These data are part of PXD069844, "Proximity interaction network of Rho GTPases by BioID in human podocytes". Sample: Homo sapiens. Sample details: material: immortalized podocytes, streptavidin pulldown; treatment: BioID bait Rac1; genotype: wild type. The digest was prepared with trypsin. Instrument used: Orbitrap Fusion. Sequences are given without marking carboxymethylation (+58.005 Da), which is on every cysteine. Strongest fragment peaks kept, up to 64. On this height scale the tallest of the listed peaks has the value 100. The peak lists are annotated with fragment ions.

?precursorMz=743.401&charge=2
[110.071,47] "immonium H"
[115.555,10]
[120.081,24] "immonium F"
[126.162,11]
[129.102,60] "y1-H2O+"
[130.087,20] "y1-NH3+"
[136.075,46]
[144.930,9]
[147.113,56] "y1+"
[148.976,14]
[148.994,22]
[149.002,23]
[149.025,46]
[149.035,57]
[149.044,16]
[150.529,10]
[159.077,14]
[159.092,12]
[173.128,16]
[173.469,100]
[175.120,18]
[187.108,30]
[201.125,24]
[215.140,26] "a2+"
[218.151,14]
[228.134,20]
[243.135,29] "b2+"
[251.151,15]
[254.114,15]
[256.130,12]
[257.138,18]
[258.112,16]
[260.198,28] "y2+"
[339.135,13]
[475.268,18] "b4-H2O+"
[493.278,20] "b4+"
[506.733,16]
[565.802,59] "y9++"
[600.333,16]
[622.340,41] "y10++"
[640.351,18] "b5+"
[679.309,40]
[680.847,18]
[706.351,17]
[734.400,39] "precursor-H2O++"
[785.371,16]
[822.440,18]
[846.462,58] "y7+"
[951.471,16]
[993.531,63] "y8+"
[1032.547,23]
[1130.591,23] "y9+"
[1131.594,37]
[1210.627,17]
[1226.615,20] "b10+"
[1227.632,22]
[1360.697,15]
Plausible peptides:
1) ELLHFSIEQEIK (prob. 99%)
Monoisotopic mass: 1484.7875 Da; Matched intensity: 43%; Bonds covered: 6 of 11; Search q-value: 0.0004; Protein match: Uveal autoantigen with coiled-coil domains and ankyrin repeats (UACA, Q9BZF9); Location: 1276-1287; Taxon: Homo sapiens; Residues whose order the peaks leave open: E1-L2, S6-E10